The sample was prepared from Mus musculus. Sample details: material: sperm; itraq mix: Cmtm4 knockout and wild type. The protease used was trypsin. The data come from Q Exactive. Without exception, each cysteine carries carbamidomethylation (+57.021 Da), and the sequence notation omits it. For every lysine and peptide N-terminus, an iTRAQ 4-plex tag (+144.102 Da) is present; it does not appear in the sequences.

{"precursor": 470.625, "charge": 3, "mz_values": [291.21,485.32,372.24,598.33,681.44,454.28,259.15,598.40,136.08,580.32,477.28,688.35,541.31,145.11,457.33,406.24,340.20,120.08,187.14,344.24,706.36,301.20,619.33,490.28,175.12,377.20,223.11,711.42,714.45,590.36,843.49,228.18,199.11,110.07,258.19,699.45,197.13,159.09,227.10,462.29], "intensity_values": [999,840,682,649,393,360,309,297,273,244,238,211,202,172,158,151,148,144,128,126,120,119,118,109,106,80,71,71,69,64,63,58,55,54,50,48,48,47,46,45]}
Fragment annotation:
291.21  y1
485.32  b3
372.24  b2
598.33  y4
681.44  b5-H2O
454.28  y2
259.15  b1
598.40  b4
136.08  immonium Y
580.32  y4-H2O
541.31  y3
145.11  tag ion
457.33  a3
344.24  a2
711.42  y5
699.45  b5
Candidates:
1) NILLTIGSYK, probability 0.99
Modifications: only the fixed ones
Calculated monoisotopic mass: 1408.8533 Da
Intensity explained: 71%
Bond coverage: 9 of 9
Protein match: Multifunctional protein CAD (Cad, B2RQC6)
Residues whose order the peaks leave open: none